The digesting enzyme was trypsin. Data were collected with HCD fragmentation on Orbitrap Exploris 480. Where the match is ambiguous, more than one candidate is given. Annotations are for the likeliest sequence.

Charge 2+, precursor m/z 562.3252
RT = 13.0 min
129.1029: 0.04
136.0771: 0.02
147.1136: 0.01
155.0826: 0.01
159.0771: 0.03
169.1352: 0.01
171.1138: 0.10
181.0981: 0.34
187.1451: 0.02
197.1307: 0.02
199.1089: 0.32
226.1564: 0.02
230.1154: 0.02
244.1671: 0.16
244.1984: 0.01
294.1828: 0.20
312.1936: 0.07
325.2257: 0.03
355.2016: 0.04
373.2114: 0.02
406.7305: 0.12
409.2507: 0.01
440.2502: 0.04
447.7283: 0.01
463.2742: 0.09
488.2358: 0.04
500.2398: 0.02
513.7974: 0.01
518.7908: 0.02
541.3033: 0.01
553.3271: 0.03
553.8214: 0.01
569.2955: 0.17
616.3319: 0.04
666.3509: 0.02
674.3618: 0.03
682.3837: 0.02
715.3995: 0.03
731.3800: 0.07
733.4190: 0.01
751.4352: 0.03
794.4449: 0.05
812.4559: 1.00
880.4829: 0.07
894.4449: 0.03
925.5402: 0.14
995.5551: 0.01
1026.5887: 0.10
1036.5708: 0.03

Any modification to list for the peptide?
No.

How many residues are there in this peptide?
Residue count: 10.

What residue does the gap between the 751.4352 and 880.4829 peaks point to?
It works out to 129.0477, which fits glutamate (E) (residue mass 129.0426).

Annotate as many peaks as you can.
812.4559,y_7
181.0981,b_2-H2O
199.1089,b_2
294.1828,b_3-H2O
569.2955,int(PVKDE)
244.1671,y_2
925.5402,y_8
406.7305,y_7^2
1026.5887,y_9
171.1138,a_2
463.2742,y_8^2
880.4829,b_8
312.1936,b_3
794.4449,y_7-H2O
355.2016,y_3-H2O
616.3319,y_5
440.2502,int(PVKD)
488.2358,y_4
129.1029,y_1-H2O
325.2257,int(PVK)
751.4352,b_7
715.3995,y_6
226.1564,y_2-H2O
197.1307,int(PV)
373.2114,y_3
666.3509,int(PVKDEP)
147.1136,y_1
513.7974,y_9^2
169.1352,int(PV-CO)
409.2507,b_4

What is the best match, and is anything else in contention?
PTIPVKDEPK [0.99]
Likely also present: TGAYGGSLQNR (2+), giving b_2 159.0771, b_3 230.1154, y_6 674.3618, y_7 731.3800, y_8 894.4449